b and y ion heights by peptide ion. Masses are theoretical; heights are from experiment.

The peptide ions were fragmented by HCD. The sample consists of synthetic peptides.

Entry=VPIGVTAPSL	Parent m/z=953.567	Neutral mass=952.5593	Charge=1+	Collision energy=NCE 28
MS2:
638.387 ... 999 [b7]
367.234 ... 525 [b4]
316.187 ... 407 [y3]
466.302 ... 342 [b5]
567.350 ... 277 [b6]
854.498 ... 99 [y9]
387.224 ... 97 [y4]
197.128 ... 57 [b2]
822.472 ... 54 [b9]
644.361 ... 49 [y7]
735.440 ... 35 [b8]
310.213 ... 35 [b3]
488.271 ... 33 [y5]
219.134 ... 16 [y2]
587.340 ... 15 [y6]
757.445 ... 10 [y8]

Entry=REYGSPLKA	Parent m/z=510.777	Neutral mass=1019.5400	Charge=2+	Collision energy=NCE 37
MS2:
593.268 ... 999 [b5]
803.405 ... 752 [b7]
218.150 ... 398 [y2]
690.321 ... 121 [b6]
506.236 ... 98 [b4]
297.138 ... 26 [b5++]
286.151 ... 24 [b2]
428.287 ... 24 [y4]
449.214 ... 20 [b3]
345.664 ... 18 [b6++]
466.253 ... 11 [b8++]
931.500 ... 10 [b8]
331.234 ... 9 [y3]

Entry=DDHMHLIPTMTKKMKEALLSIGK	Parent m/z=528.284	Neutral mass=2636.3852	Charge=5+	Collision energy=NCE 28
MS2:
592.676 ... 999 [y16+++]
431.697 ... 294 [b7++]
375.155 ... 247 [b6++]
404.250 ... 235 [y4]
517.334 ... 214 [y5]
749.304 ... 181 [b6]
636.219 ... 141 [b5]
204.134 ... 91 [y2]
318.613 ... 80 [b5++]
609.368 ... 59 [y11++]
317.218 ... 53 [y3]
862.388 ... 51 [b7]
707.693 ... 47 [b18+++]
147.113 ... 46 [y1]
774.399 ... 45 [b20+++]
789.460 ... 37 [y14++]
888.510 ... 37 [y16++]
673.415 ... 36 [y12++]
259.171 ... 31 [y5++]
530.748 ... 30 [b9++]
723.939 ... 30 [y13++]
701.456 ... 29 [y7]
839.983 ... 28 [y15++]
368.120 ... 27 [b3]
406.581 ... 26 [y11+++]
560.325 ... 25 [y15+++]
545.320 ... 24 [y10++]
669.999 ... 23 [b17+++]
830.498 ... 23 [y8]
668.065 ... 20 [y18+++]
231.061 ... 18 [b2]
315.713 ... 17 [y6++]
482.962 ... 15 [y13+++]
449.279 ... 13 [y12+++]
499.161 ... 13 [b4]
351.231 ... 10 [y7++]
202.629 ... 9 [y4++]
479.800 ... 8 [y9++]

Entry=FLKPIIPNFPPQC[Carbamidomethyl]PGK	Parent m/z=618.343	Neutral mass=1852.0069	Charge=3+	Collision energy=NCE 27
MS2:
783.382 ... 999 [y7]
392.195 ... 691 [y7++]
712.476 ... 480 [b6]
686.329 ... 469 [y6]
923.571 ... 290 [b8]
571.277 ... 268 [y10++]
147.113 ... 170 [y1]
1070.640 ... 162 [b9]
535.823 ... 98 [b9++]
301.187 ... 89 [y3]
930.450 ... 88 [y8]
599.392 ... 85 [b5]
261.160 ... 81 [b2]
796.935 ... 63 [y14++]
1141.546 ... 53 [y10]
462.289 ... 51 [b8++]
465.729 ... 42 [y8++]
461.218 ... 39 [y4]
343.668 ... 36 [y6++]
1044.493 ... 34 [y9]
627.819 ... 23 [y11++]
732.887 ... 22 [y13++]
231.112 ... 20 [y4++]
853.958 ... 20 [b15++]
204.134 ... 18 [y2]

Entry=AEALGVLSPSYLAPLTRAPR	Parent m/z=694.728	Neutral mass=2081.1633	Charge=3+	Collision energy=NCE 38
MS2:
849.489 ... 999 [y16++]
201.087 ... 882 [b2]
771.444 ... 870 [y14++]
272.124 ... 696 [b3]
714.902 ... 608 [y13++]
671.385 ... 534 [y12++]
906.031 ... 204 [y17++]
820.978 ... 201 [y15++]
941.549 ... 166 [y18++]
810.494 ... 114 [y7]
175.119 ... 113 [y1]
881.532 ... 80 [y8]
441.269 ... 62 [y8++]
272.172 ... 57 [y2]
385.208 ... 54 [b4]
1272.683 ... 53 [b13]
1341.764 ... 51 [y12]
343.209 ... 50 [y3]
442.230 ... 44 [b5]
994.616 ... 44 [y9]
579.343 ... 42 [y10++]
405.751 ... 39 [y7++]
541.298 ... 35 [b6]
1428.796 ... 29 [y13]
1244.711 ... 22 [y11]
1157.679 ... 19 [y10]
497.811 ... 14 [y9++]

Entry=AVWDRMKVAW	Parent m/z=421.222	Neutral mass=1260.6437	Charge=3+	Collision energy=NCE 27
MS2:
546.276 ... 999 [y8++]
205.097 ... 150 [y1]
595.811 ... 148 [y9++]
276.134 ... 131 [y2]
887.456 ... 118 [b7]
444.231 ... 117 [b7++]
171.113 ... 104 [b2]
453.237 ... 77 [y7++]
905.466 ... 39 [y7]
395.723 ... 35 [y6++]
493.766 ... 23 [b8++]
790.439 ... 13 [y6]
986.524 ... 10 [b8]
375.203 ... 7 [y3]
503.298 ... 6 [y4]
634.338 ... 5 [y5]

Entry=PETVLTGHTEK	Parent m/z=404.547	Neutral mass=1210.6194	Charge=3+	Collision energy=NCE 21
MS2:
493.269 ... 999 [y9++]
672.331 ... 905 [y6]
427.219 ... 712 [b4]
227.103 ... 663 [b2]
571.283 ... 568 [y5]
557.791 ... 531 [y10++]
785.415 ... 518 [y7]
393.211 ... 406 [y7++]
533.264 ... 369 [b10++]
336.669 ... 366 [y6++]
540.303 ... 361 [b5]
377.203 ... 340 [y3]
147.113 ... 300 [y1]
257.635 ... 271 [y4++]
286.145 ... 216 [y5++]
418.219 ... 188 [b8++]
328.150 ... 183 [b3]
442.745 ... 160 [y8++]
514.262 ... 151 [y4]
468.743 ... 71 [b9++]
884.484 ... 51 [y8]
276.155 ... 41 [y2]

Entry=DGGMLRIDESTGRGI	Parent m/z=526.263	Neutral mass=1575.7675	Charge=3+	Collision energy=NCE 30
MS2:
702.867 ... 999 [y13++]
608.836 ... 978 [y11++]
230.077 ... 446 [b3]
674.356 ... 320 [y12++]
173.056 ... 307 [b2]
590.326 ... 305 [y6]
552.294 ... 296 [y10++]
402.246 ... 277 [y4]
503.294 ... 225 [y5]
731.378 ... 188 [y14++]
132.102 ... 173 [y1]
719.368 ... 138 [y7]
252.150 ... 105 [y5++]
834.395 ... 89 [y8]